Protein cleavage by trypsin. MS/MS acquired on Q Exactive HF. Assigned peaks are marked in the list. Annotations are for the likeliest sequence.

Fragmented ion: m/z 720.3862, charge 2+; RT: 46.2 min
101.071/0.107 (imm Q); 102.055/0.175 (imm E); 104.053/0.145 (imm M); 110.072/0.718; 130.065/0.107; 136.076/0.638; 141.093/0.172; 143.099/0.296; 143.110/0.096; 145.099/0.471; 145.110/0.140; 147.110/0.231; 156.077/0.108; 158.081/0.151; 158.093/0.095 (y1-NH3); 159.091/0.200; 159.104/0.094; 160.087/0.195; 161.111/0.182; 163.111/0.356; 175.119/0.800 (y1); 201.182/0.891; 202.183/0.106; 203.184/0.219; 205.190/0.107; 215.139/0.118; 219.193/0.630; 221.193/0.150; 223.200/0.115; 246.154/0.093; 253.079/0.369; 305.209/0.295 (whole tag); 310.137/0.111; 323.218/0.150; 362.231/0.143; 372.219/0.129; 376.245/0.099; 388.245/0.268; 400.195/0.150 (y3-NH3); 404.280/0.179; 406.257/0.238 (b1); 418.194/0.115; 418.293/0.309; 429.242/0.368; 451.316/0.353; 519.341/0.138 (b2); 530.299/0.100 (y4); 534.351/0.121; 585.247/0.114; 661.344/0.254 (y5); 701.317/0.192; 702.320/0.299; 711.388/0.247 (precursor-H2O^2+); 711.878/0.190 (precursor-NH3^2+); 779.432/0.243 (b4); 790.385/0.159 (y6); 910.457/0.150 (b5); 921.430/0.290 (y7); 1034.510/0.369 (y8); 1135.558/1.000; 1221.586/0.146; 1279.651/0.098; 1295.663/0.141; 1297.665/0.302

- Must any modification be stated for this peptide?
  Yes, record an iTRAQ 8-plex tag on the N-terminus.

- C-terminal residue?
  Residue: arginine (R).

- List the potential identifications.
  (itraq8)-TLMEMINQR
Confidence in the match: near certain, 99%

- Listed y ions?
  y1, y4, y5, y6, y7 and y8.

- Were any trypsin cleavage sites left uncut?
  None.

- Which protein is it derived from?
  Putative SLIT-ROBO Rho GTPase-activating protein 1-like isoform X3 (C7M84_015657, A0A423SQ28), residues 425 to 433.